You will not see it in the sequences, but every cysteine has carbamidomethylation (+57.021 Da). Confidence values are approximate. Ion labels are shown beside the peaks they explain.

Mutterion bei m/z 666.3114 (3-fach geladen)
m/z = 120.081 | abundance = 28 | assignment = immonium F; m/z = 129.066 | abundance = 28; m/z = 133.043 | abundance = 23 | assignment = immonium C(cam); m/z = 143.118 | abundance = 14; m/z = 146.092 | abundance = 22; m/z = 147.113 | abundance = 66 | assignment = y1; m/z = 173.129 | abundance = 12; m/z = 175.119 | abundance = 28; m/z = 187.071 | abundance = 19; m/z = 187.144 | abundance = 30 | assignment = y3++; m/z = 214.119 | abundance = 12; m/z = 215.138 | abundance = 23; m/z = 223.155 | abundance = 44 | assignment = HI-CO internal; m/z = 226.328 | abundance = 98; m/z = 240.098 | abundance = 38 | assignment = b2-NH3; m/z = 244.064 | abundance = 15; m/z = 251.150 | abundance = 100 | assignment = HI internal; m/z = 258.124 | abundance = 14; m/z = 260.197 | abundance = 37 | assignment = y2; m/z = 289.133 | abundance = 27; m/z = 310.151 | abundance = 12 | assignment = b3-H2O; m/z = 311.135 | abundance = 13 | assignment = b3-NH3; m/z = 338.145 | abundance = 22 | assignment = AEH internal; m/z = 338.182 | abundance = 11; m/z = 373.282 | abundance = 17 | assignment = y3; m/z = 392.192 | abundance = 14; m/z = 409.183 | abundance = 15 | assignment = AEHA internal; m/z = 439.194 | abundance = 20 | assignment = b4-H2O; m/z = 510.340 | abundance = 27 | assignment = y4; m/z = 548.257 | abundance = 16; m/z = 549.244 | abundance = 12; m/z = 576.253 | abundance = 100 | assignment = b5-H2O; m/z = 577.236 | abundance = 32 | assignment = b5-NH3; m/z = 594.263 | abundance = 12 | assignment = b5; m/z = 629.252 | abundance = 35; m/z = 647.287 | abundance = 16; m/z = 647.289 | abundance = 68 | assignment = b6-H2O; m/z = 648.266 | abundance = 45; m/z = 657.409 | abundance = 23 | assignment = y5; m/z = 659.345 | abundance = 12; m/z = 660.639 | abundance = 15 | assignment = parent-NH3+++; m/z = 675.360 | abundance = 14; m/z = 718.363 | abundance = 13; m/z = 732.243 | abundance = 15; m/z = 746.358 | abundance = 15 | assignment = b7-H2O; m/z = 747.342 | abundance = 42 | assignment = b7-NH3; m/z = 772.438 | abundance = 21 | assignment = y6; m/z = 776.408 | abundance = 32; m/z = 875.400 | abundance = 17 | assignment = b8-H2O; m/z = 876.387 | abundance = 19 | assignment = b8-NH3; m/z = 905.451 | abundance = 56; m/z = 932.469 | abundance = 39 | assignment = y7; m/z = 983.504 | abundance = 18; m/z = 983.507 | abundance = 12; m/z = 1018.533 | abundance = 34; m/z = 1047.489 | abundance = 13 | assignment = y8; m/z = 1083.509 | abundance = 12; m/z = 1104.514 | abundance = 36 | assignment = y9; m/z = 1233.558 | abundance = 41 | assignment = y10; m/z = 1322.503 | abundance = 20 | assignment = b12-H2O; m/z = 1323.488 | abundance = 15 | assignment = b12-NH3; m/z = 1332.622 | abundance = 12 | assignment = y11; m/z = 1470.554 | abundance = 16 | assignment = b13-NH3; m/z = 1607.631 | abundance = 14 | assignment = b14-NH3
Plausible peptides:
1. QQAEHAVEGDCDFHILK (99%)
PTMs: only the fixed ones; Elemental formula: C85H129N25O29S; Intensity explained: 61%; Bonds covered: 12 of 16; Source protein: Alpha-2-HS-glycoprotein (Ahsg, P24090); Position in protein: 104-120; Species: Rattus norvegicus; Measured neutral mass: 1995.912 Da; Order taken from the database: Q1-H5
Another precursor seems to contribute: ADQIETQQLMR (2+), giving y1 175.119, b2 187.071, y5 675.360, y6 776.408, y7 905.451, y8 1018.533

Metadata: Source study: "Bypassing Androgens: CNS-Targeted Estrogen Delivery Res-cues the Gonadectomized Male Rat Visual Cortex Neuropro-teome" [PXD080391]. Species sampled: Rattus norvegicus. Experimental condition: strain: Brown Norway; material: visual cortex. The digest was prepared with trypsin. Acquisition instrument: Orbitrap Exploris 480.